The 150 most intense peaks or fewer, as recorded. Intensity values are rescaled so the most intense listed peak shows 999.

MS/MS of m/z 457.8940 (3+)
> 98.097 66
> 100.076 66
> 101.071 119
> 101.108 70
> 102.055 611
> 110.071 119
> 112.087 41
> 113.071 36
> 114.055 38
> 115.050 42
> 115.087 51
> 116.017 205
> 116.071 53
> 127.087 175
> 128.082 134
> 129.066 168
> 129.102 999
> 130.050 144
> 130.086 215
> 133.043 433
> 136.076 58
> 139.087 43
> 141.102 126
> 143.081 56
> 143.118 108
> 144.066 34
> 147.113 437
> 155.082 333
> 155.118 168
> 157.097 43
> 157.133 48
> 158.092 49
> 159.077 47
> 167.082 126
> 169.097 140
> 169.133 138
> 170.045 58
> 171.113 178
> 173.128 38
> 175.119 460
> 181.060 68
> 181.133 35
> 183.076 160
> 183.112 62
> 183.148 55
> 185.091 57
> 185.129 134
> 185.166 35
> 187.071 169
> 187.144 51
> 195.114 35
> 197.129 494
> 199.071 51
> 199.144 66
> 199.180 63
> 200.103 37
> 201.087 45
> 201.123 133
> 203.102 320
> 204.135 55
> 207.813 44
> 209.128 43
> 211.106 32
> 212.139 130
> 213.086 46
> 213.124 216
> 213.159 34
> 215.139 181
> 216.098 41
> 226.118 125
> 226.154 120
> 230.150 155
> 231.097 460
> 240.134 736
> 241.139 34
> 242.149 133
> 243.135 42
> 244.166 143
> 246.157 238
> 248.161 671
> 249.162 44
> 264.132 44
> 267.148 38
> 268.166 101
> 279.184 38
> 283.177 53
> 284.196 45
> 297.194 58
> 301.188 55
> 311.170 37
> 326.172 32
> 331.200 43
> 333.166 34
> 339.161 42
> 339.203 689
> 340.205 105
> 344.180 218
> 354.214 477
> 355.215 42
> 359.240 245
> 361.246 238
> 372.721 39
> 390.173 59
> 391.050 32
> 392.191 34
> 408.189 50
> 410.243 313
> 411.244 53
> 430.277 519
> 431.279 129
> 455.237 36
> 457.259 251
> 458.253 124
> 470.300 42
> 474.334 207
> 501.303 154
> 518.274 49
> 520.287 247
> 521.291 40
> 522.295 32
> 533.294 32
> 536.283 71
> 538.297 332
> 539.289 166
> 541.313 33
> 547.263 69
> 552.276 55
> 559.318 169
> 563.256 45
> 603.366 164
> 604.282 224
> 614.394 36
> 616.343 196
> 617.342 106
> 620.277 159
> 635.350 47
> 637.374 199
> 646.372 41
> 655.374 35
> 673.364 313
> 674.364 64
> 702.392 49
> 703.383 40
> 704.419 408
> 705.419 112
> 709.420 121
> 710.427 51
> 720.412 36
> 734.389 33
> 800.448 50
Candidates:
- (+26.02)-VNVAEC(+57.02)GGEALAR: 90%
Precursor mass error: -0.8 ppm
Marked peaks:
98.097: a1
102.055: E immonium
112.087: R-NH3 immonium
133.043: C(cam) immonium
158.092: y1-NH3
175.119: y1
212.139: a2
240.134: b2
241.139: b2 isotope
246.157: y2
339.203: b3
340.205: b3 isotope
359.240: y3
408.189: y8-H2O 2+
410.243: b4
411.244: b4 isotope
430.277: y4
431.279: y4 isotope
539.289: b5
541.313: y5-H2O
559.318: y5
616.343: y6
617.342: y6 isotope
673.364: y7
674.364: y7 isotope

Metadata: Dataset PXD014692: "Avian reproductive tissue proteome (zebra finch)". Organism(s): Taeniopygia guttata. Enzymatic digestion was performed using trypsin. Acquisition: HCD on Q Exactive.